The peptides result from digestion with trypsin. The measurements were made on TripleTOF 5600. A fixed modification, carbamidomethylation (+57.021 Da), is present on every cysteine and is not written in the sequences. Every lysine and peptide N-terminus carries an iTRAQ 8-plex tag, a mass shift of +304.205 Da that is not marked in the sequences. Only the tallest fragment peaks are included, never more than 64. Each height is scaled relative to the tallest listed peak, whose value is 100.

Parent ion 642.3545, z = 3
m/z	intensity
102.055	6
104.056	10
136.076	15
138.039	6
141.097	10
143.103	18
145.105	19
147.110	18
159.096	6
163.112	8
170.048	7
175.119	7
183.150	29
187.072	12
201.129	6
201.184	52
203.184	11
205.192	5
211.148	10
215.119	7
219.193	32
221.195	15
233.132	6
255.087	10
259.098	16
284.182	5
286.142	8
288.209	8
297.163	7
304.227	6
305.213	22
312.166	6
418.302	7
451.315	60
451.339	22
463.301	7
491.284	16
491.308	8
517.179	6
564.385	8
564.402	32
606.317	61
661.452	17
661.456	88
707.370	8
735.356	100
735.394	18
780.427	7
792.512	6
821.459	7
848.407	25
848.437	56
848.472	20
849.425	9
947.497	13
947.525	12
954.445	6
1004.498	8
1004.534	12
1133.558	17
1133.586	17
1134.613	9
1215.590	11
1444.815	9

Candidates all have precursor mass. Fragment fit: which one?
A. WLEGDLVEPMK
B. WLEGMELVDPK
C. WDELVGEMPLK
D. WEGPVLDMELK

Candidate C. Totals of matched b and y ions: 2 for A, 2 for B, 10 for C and 3 for D.

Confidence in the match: 99%
Peak annotations: 735.356 [b3+]; 661.456 [y3+]; 606.317 [b2+]; 451.315 [y1+]; 848.437 [b4+]; 564.402 [y2+]; 305.213 [tag ion]; 1133.586 [b7+]; 491.284 [b1+]; 947.525 [b5+]; 1004.534 [b6+]; 187.072 [int(GE)]; 707.370 [a3+]; 463.301 [a1+]; 102.055 [imm. E]